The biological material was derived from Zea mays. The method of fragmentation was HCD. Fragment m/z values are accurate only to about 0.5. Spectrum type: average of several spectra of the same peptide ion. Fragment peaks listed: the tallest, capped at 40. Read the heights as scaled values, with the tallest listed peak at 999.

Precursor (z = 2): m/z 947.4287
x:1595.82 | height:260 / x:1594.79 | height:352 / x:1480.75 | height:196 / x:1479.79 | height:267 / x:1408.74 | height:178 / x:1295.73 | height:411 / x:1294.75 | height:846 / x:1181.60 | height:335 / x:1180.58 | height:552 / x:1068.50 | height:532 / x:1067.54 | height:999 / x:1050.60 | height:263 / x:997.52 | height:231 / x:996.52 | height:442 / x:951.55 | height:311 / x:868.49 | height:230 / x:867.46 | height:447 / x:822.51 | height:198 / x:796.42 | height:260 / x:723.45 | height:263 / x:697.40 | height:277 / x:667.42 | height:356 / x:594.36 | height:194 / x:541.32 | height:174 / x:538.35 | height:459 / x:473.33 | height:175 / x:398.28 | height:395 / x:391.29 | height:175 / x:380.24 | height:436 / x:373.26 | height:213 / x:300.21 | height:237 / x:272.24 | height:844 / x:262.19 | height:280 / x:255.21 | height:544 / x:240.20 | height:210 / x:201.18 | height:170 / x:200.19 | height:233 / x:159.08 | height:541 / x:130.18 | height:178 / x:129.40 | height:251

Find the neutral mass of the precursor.
Using (m/z − 1.00728) × 2, the mass is 1892.843 Da.

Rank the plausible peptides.
#1 WLDGNQLAEAEEFEDK	99%

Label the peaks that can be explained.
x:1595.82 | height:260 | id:y14 iso1 / x:1594.79 | height:352 | id:y14 / x:1480.75 | height:196 | id:y13 iso1 / x:1479.79 | height:267 | id:y13 / x:1408.74 | height:178 | id:? / x:1295.73 | height:411 | id:? / x:1294.75 | height:846 | id:? / x:1181.60 | height:335 | id:y10 iso1 / x:1180.58 | height:552 | id:y10 / x:1068.50 | height:532 | id:y9 iso1 / x:1067.54 | height:999 | id:y9 / x:1050.60 | height:263 | id:y9-NH3 / x:997.52 | height:231 | id:y8 iso1 / x:996.52 | height:442 | id:y8 / x:951.55 | height:311 | id:? / x:868.49 | height:230 | id:y7 iso1 / x:867.46 | height:447 | id:y7 / x:822.51 | height:198 | id:? / x:796.42 | height:260 | id:y6 / x:723.45 | height:263 | id:? / x:697.40 | height:277 | id:b6-NH3 / x:667.42 | height:356 | id:y5 / x:594.36 | height:194 | id:? / x:541.32 | height:174 | id:? / x:538.35 | height:459 | id:y4 / x:473.33 | height:175 | id:? / x:398.28 | height:395 | id:? / x:391.29 | height:175 | id:y3 / x:380.24 | height:436 | id:? / x:373.26 | height:213 | id:y3-H2O / x:300.21 | height:237 | id:b2 / x:272.24 | height:844 | id:a2 / x:262.19 | height:280 | id:y2 / x:255.21 | height:544 | id:? / x:240.20 | height:210 | id:? / x:201.18 | height:170 | id:? / x:200.19 | height:233 | id:? / x:159.08 | height:541 | id:? / x:130.18 | height:178 | id:? / x:129.40 | height:251 | id:?

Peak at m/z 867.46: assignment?
It is y7 at m/z 867.46: the last 7 residues (AEEFEDK), charge 1+.

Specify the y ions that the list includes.
y2, y3, y4, y5, y6, y7, y8, y9, y10, y13 and y14.